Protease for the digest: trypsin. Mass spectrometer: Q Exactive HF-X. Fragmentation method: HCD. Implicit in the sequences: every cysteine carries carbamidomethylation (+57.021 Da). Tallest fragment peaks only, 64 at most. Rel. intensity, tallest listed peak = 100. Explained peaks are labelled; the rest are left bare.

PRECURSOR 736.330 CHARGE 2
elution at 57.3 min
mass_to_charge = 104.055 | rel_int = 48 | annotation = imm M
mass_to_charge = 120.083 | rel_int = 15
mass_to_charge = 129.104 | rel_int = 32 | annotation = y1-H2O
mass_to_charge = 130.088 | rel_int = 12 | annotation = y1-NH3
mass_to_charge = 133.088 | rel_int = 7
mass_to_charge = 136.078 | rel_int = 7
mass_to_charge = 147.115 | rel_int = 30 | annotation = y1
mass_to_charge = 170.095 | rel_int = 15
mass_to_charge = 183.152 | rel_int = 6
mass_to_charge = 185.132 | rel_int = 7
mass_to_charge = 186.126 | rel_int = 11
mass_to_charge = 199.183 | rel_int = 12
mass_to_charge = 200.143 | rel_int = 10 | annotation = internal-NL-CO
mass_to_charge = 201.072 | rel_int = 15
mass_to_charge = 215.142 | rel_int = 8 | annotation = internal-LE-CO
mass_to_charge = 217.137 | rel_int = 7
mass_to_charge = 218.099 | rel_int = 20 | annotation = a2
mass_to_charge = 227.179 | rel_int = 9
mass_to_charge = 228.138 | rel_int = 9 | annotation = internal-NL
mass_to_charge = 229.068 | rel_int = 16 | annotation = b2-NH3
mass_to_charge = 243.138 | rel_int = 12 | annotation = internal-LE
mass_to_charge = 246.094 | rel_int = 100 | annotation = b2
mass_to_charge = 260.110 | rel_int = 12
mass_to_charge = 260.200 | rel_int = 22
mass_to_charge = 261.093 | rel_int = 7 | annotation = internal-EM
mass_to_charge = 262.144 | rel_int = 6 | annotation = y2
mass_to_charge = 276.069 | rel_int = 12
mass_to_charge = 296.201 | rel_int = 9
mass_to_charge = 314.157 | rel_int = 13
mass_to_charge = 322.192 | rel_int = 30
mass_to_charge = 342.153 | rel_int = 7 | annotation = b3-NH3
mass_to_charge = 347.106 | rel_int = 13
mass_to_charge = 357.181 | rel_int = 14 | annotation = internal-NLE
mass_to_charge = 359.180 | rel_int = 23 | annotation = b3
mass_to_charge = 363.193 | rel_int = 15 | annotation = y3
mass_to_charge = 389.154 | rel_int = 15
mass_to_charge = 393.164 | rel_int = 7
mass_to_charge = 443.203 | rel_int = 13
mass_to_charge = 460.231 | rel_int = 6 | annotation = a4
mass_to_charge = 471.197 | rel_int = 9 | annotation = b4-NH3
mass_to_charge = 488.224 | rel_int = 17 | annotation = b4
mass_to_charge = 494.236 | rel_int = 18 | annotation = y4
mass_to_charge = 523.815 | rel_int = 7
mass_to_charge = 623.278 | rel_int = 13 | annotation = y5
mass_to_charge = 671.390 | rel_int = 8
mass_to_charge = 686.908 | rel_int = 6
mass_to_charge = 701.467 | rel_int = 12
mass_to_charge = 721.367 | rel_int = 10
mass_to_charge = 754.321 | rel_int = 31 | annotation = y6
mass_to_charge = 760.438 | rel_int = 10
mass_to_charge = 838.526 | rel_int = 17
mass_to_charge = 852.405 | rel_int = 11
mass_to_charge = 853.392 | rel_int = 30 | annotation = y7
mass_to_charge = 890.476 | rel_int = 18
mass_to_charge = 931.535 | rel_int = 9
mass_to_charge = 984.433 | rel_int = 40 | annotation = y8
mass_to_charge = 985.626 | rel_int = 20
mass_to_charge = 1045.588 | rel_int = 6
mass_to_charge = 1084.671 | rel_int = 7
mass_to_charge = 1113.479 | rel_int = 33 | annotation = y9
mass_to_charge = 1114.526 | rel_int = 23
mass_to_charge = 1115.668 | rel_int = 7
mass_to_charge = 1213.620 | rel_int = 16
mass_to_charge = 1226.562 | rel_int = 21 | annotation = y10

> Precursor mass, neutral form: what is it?
(m/z − 1.00728) × 2 = 1470.645 Da.

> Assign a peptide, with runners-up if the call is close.
#1 MNLEMVMEMTDK, 0.99
Likely co-fragmented peptide: MGAEVFHSLAAVLK, charge 2, m/z 736.91; its peaks: b3 260.110, y2 260.200, b4 389.154, y7 701.467, y8 838.526, y10 1084.671, b12 1213.620